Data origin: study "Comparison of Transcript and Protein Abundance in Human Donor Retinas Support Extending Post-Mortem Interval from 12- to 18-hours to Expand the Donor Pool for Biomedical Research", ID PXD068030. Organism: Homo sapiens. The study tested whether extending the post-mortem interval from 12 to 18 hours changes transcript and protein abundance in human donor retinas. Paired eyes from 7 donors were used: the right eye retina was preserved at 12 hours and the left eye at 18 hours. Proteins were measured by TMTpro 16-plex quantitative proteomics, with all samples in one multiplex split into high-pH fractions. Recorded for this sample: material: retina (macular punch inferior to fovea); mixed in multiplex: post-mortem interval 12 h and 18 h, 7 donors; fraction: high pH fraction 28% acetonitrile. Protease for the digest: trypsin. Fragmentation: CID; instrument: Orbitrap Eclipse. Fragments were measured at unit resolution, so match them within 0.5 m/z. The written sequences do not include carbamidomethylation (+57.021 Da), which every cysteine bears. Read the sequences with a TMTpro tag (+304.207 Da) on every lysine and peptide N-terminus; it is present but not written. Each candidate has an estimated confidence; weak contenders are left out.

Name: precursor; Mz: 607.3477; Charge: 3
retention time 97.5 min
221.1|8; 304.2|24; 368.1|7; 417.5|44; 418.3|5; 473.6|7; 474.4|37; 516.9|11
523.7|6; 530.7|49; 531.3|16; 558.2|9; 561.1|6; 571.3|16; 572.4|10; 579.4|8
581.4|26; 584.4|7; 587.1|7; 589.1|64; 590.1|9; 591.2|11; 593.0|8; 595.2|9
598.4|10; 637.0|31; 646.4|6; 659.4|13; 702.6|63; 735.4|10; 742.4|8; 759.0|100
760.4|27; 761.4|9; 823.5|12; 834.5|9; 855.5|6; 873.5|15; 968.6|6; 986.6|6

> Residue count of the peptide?
Length: 14 residues.

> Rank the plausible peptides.
AACGAVLLTELLER (confident, 99%)

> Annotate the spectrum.
  304.2 y2
  659.4 y5
  760.4 y6
  873.5 y7
  986.6 y8
  735.4 b5
  834.5 b6
  474.4 b7^2
  530.7 b8^2
  581.4 b9^2
  702.6 b11^2
  759.0 b12^2
  823.5 b13^2
  742.4 y6-H2O
  855.5 y7-H2O
  968.6 y8-H2O
  598.4 y11-H2O^2
  637.0 b10-H2O^2
  761.4 y6+i

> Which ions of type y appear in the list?
y2, y5, y6, y7 and y8.

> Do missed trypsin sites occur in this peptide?
Count: 0.

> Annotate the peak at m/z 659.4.
The ion at m/z 659.4 is y5, corresponding to the last 5 residues (ELLER), charge 1+.

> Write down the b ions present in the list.
b5, b6, b7, b8, b9, b11, b12 and b13.